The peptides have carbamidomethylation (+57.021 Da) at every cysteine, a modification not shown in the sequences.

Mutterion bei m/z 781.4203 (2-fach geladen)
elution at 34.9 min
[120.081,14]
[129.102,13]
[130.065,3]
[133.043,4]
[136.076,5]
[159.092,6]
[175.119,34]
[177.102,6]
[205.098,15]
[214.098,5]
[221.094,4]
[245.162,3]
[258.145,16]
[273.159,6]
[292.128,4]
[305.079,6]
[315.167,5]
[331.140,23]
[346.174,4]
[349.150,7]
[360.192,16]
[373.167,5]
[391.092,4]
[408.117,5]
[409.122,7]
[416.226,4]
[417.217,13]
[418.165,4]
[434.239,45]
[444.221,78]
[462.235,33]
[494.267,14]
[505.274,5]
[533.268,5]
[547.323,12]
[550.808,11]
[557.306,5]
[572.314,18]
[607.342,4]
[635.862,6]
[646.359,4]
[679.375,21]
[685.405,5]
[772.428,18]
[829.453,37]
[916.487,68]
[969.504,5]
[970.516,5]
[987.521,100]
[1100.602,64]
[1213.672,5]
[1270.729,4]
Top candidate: GFSGLIASGSIKPGDR
ID confidence: confident
Other contenders: n/a
Modifications: none
Monoisotopic mass: 1560.8260 Da
Mass error: +0.0 ppm
Backbone bonds with an ion: 12 of 15
Stretches of unproven order: G1-F2, P13-D15
Interpreted peaks:
[120.081,14] <immonium F>
[129.102,13] <unassigned>
[130.065,3] <unassigned>
[133.043,4] <unassigned>
[136.076,5] <unassigned>
[159.092,6] <unassigned>
[175.119,34] <y1>
[177.102,6] <a2>
[205.098,15] <b2>
[214.098,5] <unassigned>
[221.094,4] <unassigned>
[245.162,3] <unassigned>
[258.145,16] <SGL internal>
[273.159,6] <unassigned>
[292.128,4] <b3>
[305.079,6] <unassigned>
[315.167,5] <unassigned>
[331.140,23] <b4-H2O>
[346.174,4] <unassigned>
[349.150,7] <b4>
[360.192,16] <unassigned>
[373.167,5] <unassigned>
[391.092,4] <unassigned>
[408.117,5] <unassigned>
[409.122,7] <unassigned>
[416.226,4] <unassigned>
[417.217,13] <unassigned>
[418.165,4] <unassigned>
[434.239,45] <a5>
[444.221,78] <y4>
[462.235,33] <b5>
[494.267,14] <y10^2>
[505.274,5] <unassigned>
[533.268,5] <unassigned>
[547.323,12] <unassigned>
[550.808,11] <y11^2>
[557.306,5] <b6-H2O>
[572.314,18] <y5>
[607.342,4] <y12^2>
[635.862,6] <y13^2>
[646.359,4] <b7>
[679.375,21] <y14^2>
[685.405,5] <y6>
[772.428,18] <y7>
[829.453,37] <y8>
[916.487,68] <y9>
[969.504,5] <y10-H2O>
[970.516,5] <y10-H2O+i>
[987.521,100] <y10>
[1100.602,64] <y11>
[1213.672,5] <y12>
[1270.729,4] <y13>

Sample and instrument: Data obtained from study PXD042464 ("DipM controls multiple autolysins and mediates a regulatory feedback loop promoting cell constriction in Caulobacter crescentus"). Sample from Caulobacter vibrioides. Recorded for this sample: strain: NA1000 derivative; material: cells; extract: anti-FLAG co-immunoprecipitation after formaldehyde crosslinking. The digest was prepared with trypsin. The fragmentation method was HCD, and the measurements were made on Q Exactive Plus.